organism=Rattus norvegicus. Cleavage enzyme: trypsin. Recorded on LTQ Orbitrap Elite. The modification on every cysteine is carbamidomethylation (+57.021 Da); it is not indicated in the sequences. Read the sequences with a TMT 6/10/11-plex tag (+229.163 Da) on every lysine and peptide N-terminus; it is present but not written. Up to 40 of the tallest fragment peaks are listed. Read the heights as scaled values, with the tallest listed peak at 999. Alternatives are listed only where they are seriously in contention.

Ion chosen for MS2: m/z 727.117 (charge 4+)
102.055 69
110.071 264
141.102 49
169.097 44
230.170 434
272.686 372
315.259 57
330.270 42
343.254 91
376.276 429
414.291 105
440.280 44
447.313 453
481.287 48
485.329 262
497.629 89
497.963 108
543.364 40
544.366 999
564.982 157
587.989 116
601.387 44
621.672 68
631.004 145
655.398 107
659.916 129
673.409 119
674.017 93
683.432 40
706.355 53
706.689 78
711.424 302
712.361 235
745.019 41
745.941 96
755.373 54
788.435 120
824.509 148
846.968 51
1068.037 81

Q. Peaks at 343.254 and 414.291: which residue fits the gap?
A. Taking the difference yields 71.037, in agreement with alanine (A), residue mass 71.037.

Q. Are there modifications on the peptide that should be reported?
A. Yes, the peptide bears phosphorylation on S13.

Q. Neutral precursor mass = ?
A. 2904.439 Da, from (m/z − 1.00728) × 4.

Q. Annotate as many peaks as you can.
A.
y1+ +K	376.276
y2+ +A	447.313
y3+ +P	544.366
y3++	272.686
y4+ +E	673.409
y5+ +D	788.435
b1+ +I	343.254
b2+ +A	414.291
b3+ +A	485.329
b5+ +PE	711.424
b6+ +L	824.509
b7++ +H	481.287
b8++ +K	659.916
b8+++	440.280
b10++ +GD	745.941
b10+++	497.629
b12++ +SD	846.968
b12+++	564.982
b16+++	745.019
y4-H2O+	655.398
b16-H3PO4++	1068.037
a1+	315.259
a5+	683.432
int. AP-CO	141.102
int. AP	169.097
immonium E	102.055
immonium H	110.071
intact tag	230.170
b10+++ M+1	497.963

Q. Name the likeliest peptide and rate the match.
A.
1. IAAPELHKGDSDS[Phospho]EEDEPAK (0.85)
2. IAAPELHKGDS[Phospho]DSEEDEPAK (0.15)

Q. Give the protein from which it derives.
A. Papillary renal cell carcinoma (Translocation-associated) (Predicted) (Prcc, A0A9K3Y8G4), residues 145 to 164.

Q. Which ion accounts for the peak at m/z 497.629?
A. It is b10+++ at m/z 497.629: the first 10 residues (IAAPELHKGD), charge 3+.

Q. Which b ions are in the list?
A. b1, b2, b3, b5, b6, b7, b8, b10, b12 and b16.

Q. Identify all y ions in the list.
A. y1, y2, y3, y4 and y5.